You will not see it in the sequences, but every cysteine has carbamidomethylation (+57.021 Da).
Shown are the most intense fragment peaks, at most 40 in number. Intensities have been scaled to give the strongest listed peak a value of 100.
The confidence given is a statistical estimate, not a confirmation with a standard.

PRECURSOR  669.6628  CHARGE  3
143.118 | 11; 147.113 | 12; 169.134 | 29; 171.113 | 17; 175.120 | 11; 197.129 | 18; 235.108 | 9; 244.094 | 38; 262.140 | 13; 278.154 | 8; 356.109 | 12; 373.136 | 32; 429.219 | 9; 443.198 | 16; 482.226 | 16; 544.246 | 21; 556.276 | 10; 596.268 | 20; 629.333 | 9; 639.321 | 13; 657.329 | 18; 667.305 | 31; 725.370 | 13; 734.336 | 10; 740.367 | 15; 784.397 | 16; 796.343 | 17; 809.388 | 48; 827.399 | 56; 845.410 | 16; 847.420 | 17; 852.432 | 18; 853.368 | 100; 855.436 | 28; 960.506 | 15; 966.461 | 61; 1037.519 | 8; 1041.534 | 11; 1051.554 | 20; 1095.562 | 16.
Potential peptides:
#1 TPMVDLTSPVLGEANGYDK (near certain)
Precursor error: -0.0 ppm
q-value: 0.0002
Species: Streptomyces rimosus
Residues whose order the peaks leave open: T1-V4, T7-S8, P9-V10, G16-Y17
Annotated peaks: y1+ 147.113; internal-PV-CO 169.134; a2+ 171.113; internal-PV 197.129; y2+ 262.140; b4+ 429.219; internal-PMVD 443.198; y4+ 482.226; b5+ 544.246; y5+ 596.268; a6+ 629.333; b6-H2O+ 639.321; b6+ 657.329; y6+ 667.305; b7-H2O+ 740.367; y7+ 796.343; b8-H2O+ 827.399; b8+ 845.410; y8+ 853.368; y9+ 966.461; b10+ 1041.534

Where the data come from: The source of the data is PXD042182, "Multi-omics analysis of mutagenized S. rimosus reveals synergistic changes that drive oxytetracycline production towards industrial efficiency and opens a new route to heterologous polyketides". Species sampled: Streptomyces rimosus subsp. rimosus. Sample details: material: cells. Enzyme: trypsin. Spectra were acquired on Q Exactive HF. The software merged each recognised isotope cluster into one peak at charge 1.